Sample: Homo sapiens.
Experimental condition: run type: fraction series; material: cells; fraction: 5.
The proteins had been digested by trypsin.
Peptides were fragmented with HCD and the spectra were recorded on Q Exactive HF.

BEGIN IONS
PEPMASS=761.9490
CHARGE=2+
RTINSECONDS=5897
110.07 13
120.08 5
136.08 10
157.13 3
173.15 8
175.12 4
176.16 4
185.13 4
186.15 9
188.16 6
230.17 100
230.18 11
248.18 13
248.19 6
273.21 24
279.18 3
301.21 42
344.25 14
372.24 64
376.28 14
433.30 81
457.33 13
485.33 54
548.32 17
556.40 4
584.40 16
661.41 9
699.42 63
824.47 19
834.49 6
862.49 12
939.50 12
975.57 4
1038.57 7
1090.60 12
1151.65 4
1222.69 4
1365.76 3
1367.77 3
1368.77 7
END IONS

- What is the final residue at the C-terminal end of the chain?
  Residue: lysine (K).

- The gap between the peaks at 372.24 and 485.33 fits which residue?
  Gap: 113.09 | Match: leucine or isoleucine (L/I) | Residue mass: 113.08

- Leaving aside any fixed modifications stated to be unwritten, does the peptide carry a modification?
  Yes, this peptide has a TMT 6/10/11-plex tag on the N-terminus and a TMT 6/10/11-plex tag on K10.

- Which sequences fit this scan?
  - (tmt)-AALVDYLDGK(tmt) (confidence 99%)

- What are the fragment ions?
    230.17 intact tag
  433.30 y2
  372.24 b2
  699.42 b5
  485.33 b3
  301.21 b1
  273.21 a1
  824.47 y5
  548.32 y3
  584.40 b4
  344.25 a2
  376.28 y1
  457.33 a3
  939.50 y6
  862.49 b6
  1090.60 b8
  136.08 immonium Y
  661.41 y4
  1038.57 y7
  834.49 a6
  1222.69 y9
  556.40 a4
  185.13 internal AL
  975.57 b7
  1151.65 y8
  157.13 internal AL-CO

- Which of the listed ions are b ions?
  b1, b2, b3, b4, b5, b6, b7 and b8.

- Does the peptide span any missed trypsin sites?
  No missed sites.

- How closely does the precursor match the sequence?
  Computed m/z 761.9477, giving +1.7 ppm error.